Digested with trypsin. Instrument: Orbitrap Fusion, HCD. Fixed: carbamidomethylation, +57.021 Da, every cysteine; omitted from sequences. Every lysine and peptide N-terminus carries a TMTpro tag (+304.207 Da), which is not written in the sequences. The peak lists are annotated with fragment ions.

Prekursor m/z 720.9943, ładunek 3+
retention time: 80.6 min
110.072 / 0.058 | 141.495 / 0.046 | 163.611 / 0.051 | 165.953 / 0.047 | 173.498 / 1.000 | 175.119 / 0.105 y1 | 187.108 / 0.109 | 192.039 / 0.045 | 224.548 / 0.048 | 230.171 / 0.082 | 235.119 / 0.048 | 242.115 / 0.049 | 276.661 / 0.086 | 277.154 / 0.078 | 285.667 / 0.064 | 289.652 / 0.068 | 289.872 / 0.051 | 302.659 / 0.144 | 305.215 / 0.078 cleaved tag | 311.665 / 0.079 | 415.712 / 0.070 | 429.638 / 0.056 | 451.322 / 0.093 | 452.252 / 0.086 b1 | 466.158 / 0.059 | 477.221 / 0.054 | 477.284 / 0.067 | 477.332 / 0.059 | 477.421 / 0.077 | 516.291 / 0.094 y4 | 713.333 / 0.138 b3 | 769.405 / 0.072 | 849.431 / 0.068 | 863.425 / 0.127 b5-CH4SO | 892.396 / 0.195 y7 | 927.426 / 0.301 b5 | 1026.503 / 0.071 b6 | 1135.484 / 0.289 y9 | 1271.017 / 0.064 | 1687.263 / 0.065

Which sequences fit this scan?
M[Oxidation]TCVDVNECSELNNR 99%